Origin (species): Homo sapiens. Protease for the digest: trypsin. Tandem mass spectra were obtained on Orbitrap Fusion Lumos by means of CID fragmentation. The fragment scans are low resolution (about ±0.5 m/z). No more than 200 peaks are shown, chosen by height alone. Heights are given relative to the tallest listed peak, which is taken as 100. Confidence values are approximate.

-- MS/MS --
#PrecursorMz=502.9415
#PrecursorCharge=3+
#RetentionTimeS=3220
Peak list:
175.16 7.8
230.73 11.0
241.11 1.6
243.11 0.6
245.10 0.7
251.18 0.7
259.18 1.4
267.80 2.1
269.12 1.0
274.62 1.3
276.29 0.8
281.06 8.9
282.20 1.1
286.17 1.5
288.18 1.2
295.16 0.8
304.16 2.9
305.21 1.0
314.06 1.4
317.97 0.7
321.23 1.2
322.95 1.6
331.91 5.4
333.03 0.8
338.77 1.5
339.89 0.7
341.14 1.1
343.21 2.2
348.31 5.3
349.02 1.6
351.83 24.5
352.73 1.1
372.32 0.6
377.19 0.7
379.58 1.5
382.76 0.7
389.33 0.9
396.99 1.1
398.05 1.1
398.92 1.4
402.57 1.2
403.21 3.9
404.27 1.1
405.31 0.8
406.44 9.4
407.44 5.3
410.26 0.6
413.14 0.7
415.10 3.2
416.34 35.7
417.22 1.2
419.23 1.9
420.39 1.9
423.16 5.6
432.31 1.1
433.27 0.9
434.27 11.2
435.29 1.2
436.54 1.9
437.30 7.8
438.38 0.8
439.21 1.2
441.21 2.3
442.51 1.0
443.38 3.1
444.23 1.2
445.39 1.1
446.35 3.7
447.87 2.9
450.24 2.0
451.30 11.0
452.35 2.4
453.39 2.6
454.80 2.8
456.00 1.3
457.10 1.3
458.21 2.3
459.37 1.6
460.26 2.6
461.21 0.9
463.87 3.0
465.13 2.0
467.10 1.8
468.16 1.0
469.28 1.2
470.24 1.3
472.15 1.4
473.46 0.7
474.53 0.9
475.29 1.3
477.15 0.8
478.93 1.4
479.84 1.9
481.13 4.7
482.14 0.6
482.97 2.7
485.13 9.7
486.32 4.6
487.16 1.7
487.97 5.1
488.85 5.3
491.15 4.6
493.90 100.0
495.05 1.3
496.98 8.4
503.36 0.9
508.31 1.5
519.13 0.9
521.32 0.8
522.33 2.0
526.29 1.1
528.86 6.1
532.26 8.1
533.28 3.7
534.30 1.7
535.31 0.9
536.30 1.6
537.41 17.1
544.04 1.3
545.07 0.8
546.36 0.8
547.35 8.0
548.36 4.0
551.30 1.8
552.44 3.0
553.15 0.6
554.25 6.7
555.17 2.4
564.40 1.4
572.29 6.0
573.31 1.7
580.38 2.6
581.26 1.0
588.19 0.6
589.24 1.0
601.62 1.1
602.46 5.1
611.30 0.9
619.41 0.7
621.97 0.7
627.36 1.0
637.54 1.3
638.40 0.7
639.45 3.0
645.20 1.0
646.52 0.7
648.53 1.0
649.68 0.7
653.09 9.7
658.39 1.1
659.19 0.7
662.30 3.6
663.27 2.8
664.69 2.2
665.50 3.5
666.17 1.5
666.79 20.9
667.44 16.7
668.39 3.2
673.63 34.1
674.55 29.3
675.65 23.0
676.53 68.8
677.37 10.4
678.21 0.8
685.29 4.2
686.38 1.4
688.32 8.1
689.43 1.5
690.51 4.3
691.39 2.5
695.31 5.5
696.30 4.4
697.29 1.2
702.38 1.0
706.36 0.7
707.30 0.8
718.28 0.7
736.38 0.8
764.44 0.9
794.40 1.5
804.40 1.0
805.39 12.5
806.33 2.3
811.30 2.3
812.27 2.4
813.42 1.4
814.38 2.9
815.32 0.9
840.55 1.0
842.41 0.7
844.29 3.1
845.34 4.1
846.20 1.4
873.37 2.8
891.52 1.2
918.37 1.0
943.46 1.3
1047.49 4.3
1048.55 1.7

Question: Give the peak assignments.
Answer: 175.16 y1 | 230.73 y3^2+ | 304.16 y2 | 351.83 y5^2+ | 403.21 b4^2+ | 416.34 y6^2+ | 434.27 b1 | 435.29 b1 isotope | 460.26 y3 | 461.21 y3 isotope | 496.98 parent-H2O^3+ | 537.41 y8^2+ | 547.35 b2 | 602.46 b7^2+ | 666.79 b8^2+ | 676.53 b3 | 677.37 b3 isotope | 805.39 b4 | 806.33 b4 isotope | 1047.49 b6 | 1048.55 b6 isotope

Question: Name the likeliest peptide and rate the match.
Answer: [+304.2071]-ELEELERER
ID confidence: confident, 99%